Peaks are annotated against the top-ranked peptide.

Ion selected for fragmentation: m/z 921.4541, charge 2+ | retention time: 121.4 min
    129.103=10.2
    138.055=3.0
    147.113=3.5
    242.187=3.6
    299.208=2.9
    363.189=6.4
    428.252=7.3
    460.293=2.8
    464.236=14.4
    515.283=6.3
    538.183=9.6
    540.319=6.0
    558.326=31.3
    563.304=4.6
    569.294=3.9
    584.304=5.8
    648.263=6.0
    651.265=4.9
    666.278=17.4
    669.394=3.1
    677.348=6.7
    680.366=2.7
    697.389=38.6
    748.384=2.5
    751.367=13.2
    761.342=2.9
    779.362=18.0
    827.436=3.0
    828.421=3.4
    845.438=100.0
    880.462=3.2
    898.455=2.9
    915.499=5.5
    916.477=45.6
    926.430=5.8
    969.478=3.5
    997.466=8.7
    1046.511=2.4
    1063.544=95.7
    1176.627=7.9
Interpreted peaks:
147.113 y1
363.189 y3
464.236 y4
563.304 y5
677.348 y6
748.384 y7
845.438 y8
916.477 y9
1063.544 y10
1176.627 y11
242.187 b2
299.208 b3
428.252 b4
515.283 b5
666.278 b6
779.362 b7
926.430 b8
997.466 b9
129.103 y1-H2O
1046.511 y10-NH3
648.263 b6-H2O
751.367 a7
969.478 a9
ID: KLGESC[+47.9847]IFAPANVTSEK (confidence 0.90)
Elemental formula: C78H128N20O29S
Calculated mass: 1840.8877 Da
Precursor error: +3.2 ppm
Share of listed intensity explained: 75%
Backbone bonds with an ion: 14 of 16
Species: Mus musculus
Precursor neutral mass: 1840.894 Da
Residues the ladder does not order: K1-L2, S15-E16

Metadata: Sample organism: Mus musculus. Protein digestion was performed with trypsin. Instrument and fragmentation method: Q Exactive, HCD.